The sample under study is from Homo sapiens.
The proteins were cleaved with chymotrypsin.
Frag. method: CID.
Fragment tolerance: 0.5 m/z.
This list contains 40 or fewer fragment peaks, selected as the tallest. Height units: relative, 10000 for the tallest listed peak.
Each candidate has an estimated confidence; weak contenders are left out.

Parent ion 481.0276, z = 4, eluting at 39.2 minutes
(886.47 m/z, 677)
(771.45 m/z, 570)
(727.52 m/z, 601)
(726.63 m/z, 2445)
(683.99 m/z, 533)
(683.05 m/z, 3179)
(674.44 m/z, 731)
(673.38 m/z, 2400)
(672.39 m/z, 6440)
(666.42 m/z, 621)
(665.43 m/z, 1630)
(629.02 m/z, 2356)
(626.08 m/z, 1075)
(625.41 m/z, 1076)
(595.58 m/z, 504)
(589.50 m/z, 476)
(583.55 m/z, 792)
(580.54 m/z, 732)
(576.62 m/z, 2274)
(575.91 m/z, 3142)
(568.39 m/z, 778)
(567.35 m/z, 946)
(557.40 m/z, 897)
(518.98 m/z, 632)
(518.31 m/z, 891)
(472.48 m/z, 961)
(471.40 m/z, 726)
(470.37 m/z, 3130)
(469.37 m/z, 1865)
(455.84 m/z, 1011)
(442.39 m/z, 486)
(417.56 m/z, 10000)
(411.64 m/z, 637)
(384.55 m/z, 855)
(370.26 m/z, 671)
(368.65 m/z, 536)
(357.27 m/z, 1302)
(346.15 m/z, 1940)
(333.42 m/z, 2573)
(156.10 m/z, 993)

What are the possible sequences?
1. RISISDVDNKKPVVTIH: 99%

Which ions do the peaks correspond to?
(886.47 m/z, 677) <b8>
(771.45 m/z, 570) <b7>
(727.52 m/z, 601) <none>
(726.63 m/z, 2445) <y13++>
(683.99 m/z, 533) <none>
(683.05 m/z, 3179) <y12++>
(674.44 m/z, 731) <none>
(673.38 m/z, 2400) <b6 isotope>
(672.39 m/z, 6440) <b6>
(666.42 m/z, 621) <y6 isotope>
(665.43 m/z, 1630) <y6>
(629.02 m/z, 2356) <b11++>
(626.08 m/z, 1075) <none>
(625.41 m/z, 1076) <y11++>
(595.58 m/z, 504) <none>
(589.50 m/z, 476) <none>
(583.55 m/z, 792) <none>
(580.54 m/z, 732) <none>
(576.62 m/z, 2274) <none>
(575.91 m/z, 3142) <y10++>
(568.39 m/z, 778) <none>
(567.35 m/z, 946) <none>
(557.40 m/z, 897) <b5>
(518.98 m/z, 632) <none>
(518.31 m/z, 891) <y9++ or b14+++>
(472.48 m/z, 961) <none>
(471.40 m/z, 726) <b4 isotope>
(470.37 m/z, 3130) <b4>
(469.37 m/z, 1865) <y4>
(455.84 m/z, 1011) <y12+++>
(442.39 m/z, 486) <a4>
(417.56 m/z, 10000) <y11+++>
(411.64 m/z, 637) <none>
(384.55 m/z, 855) <y10+++>
(370.26 m/z, 671) <y3>
(368.65 m/z, 536) <none>
(357.27 m/z, 1302) <b3>
(346.15 m/z, 1940) <y9+++>
(333.42 m/z, 2573) <y6++>
(156.10 m/z, 993) <y1>